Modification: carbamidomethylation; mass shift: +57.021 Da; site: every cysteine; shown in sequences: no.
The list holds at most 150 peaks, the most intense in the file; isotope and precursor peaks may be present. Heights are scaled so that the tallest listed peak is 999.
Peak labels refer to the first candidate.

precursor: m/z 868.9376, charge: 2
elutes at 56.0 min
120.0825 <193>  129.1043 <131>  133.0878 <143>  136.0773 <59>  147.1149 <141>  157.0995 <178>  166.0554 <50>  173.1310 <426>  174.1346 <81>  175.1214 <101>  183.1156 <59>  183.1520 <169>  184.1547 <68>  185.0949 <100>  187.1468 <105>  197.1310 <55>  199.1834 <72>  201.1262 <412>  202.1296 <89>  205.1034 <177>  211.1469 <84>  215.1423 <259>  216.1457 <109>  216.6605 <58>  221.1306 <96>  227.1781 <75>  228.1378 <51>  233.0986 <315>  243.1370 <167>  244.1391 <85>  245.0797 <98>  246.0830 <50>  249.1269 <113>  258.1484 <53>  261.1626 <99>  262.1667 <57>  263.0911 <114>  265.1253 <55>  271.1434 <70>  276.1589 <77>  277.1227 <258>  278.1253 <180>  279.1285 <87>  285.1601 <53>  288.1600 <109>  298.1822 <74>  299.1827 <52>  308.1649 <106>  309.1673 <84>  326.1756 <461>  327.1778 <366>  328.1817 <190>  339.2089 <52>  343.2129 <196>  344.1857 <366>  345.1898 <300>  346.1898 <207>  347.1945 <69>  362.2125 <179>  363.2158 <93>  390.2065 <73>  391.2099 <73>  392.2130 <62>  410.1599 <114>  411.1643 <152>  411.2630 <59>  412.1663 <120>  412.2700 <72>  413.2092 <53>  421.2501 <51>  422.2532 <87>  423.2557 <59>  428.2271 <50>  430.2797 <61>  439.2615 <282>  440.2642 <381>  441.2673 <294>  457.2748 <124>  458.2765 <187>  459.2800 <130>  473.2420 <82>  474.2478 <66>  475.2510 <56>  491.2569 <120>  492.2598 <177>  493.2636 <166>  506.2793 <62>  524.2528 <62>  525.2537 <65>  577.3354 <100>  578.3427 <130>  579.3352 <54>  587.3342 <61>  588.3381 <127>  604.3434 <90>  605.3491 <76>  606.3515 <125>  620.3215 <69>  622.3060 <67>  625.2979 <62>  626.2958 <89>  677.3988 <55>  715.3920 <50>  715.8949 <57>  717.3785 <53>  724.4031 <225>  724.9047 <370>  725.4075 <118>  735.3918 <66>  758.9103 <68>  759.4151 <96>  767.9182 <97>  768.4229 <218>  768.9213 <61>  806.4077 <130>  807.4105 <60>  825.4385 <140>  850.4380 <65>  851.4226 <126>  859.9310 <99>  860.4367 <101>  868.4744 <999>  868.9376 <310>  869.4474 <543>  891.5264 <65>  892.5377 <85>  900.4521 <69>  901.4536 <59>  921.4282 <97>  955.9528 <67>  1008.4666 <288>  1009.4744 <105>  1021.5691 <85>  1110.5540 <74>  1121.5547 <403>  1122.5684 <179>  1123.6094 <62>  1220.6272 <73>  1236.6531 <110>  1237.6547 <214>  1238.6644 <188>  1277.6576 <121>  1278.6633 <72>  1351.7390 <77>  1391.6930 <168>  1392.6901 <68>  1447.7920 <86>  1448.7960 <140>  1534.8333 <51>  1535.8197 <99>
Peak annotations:
1121.55 y9
233.10 b2
868.94 parent^2
1008.47 y8
343.21 y3
205.10 a2
1391.69 y12
806.41 y6
1277.66 y11
1009.47 y8+i
860.44 parent-H2O^2+i
175.12 y1
859.93 parent-H2O^2
921.43 y7
1220.63 y10
1278.66 y11+i
620.32 y5
1392.69 y12+i
506.28 y4
807.41 y6+i
136.08 Imm-Y
Likeliest peptide: TMINGVLSDWNYPAR
Confidence: 0.99
PTMs: none
Calculated mass: 1735.8352 Da
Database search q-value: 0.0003
Observed mass: 1735.861 Da

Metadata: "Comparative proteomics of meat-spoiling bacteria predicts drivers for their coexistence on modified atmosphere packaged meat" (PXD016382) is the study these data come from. Digested with trypsin. MS instrument: Q Exactive HF-X | fragmentation: HCD.